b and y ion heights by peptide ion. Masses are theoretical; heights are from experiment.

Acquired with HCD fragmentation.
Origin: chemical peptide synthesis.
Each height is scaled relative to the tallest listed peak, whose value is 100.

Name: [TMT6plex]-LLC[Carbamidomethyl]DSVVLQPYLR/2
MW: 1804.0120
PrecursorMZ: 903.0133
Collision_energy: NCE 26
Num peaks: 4
343.254 50 b1
731.396 100 b4
1074.631 100 y9
1257.707 50 b9

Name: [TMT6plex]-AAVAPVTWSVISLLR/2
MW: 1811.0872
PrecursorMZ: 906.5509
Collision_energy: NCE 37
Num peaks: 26
175.119 27 y1
288.203 4 y2
301.207 48 b1
372.244 91 b2
401.287 3 y3
471.313 99 b3
488.319 7 y4
542.350 86 b4
601.403 3 y5
639.403 4 b5
700.472 4 y6
738.471 19 b6
787.504 8 y7
839.519 18 b7
973.583 9 y8
1025.598 2 b8
1074.631 15 y9
1112.630 5 b9
1173.699 7 y10
1211.699 2 b10
1270.752 100 y11
1324.783 4 b11
1341.789 53 y12
1440.857 27 y13
1511.894 26 y14
1637.983 5 b14

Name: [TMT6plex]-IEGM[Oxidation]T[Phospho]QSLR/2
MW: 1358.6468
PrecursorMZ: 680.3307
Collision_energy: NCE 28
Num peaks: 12
175.119 57 y1
288.203 21 y2
343.254 36 b1
375.235 36 y3
472.297 36 b2
503.294 100 y4
529.318 8 b3
676.354 9 b4
857.368 4 b5
1017.407 4 y8
1072.458 2 b7
1185.542 4 b8

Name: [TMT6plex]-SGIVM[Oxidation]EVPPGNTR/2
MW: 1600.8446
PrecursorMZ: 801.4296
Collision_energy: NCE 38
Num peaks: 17
175.119 29 y1
276.167 8 y2
317.202 26 b1
374.224 45 b2
390.210 3 y3
447.231 4 y4
487.308 79 b3
544.284 14 y5
586.376 47 b4
641.337 100 y6
733.412 6 b5
740.405 46 y7
862.454 21 b6
869.448 12 y8
961.523 14 b7
1016.483 4 y9
1115.551 2 y10

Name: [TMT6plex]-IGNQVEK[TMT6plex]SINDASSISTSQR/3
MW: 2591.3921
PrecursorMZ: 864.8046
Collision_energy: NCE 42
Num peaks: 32
175.119 79 y1
303.178 17 y2
343.254 68 b1
390.210 19 y3
400.276 31 b2
491.257 14 y4
514.319 39 b3
578.289 29 y5
614.377 72 b7^2
642.377 66 b4
657.893 34 b8^2
691.373 11 y6
714.435 15 b9^2
741.446 27 b5
771.456 10 b10^2
778.405 17 y7
828.970 55 b11^2
861.963 7 y14^2
864.488 23 b12^2
865.437 31 y8
870.488 28 b6
908.004 9 b13^2
926.484 6 y15^2
936.474 100 y9
951.520 8 b14^2
976.018 3 y16^2
1051.501 10 y10
1125.580 4 y19^2
1165.544 17 y11
1209.647 5 b19^2
1278.628 9 y12
1365.661 12 y13